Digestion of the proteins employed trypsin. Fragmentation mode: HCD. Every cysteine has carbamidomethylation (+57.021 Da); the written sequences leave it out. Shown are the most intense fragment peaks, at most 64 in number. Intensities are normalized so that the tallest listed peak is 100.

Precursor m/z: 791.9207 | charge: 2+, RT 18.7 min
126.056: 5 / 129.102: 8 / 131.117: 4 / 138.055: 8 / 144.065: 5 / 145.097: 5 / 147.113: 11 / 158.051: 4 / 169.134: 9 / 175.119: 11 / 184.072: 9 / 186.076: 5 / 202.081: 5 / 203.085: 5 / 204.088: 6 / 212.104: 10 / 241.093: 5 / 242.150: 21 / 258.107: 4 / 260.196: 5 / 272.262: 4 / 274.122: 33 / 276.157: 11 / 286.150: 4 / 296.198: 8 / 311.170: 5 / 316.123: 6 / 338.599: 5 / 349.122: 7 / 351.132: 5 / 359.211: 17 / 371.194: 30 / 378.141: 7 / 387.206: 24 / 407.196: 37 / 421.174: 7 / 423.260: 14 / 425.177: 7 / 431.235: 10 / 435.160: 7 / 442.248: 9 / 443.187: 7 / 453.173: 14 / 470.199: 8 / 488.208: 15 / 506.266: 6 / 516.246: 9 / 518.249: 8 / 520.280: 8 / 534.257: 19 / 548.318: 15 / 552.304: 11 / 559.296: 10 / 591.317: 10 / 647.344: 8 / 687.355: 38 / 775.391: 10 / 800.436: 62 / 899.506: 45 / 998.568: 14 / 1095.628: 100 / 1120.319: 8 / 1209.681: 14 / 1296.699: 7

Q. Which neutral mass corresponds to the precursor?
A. The expression (m/z − 1.00728) × 2 evaluates to 1581.827 Da.

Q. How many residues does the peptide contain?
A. The peptide is 15 residues long.

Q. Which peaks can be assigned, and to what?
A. y1 175.119 | y3 431.235 | y4 559.296 | y5 687.355 | y6 800.436 | y7 899.506 | y8 998.568 | y9 1095.628 | y9^2+ 548.318 | y10 1209.681 | y11 1296.699 | b6 488.208 | y2-17 286.150 | b3-18 212.104 | b6-18 470.199 | a2 145.097 | internal-SN-18 184.072 | internal-SN 202.081 | internal-IQ 242.150 | internal-PVV 296.198 | internal-NPV 311.170 | internal-GGSN 316.123

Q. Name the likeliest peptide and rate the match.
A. ATGGSNPVVIQQQQR (0.99)

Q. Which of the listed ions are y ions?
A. y1, y3, y4, y5, y6, y7, y8, y9, y10 and y11.

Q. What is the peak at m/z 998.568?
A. The annotation at m/z 998.568 is y8, which stands for the last 8 residues (VVIQQQQR), charge 1+.

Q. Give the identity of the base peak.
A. The annotation at m/z 1095.628 is y9, which stands for the last 9 residues (PVVIQQQQR), charge 1+.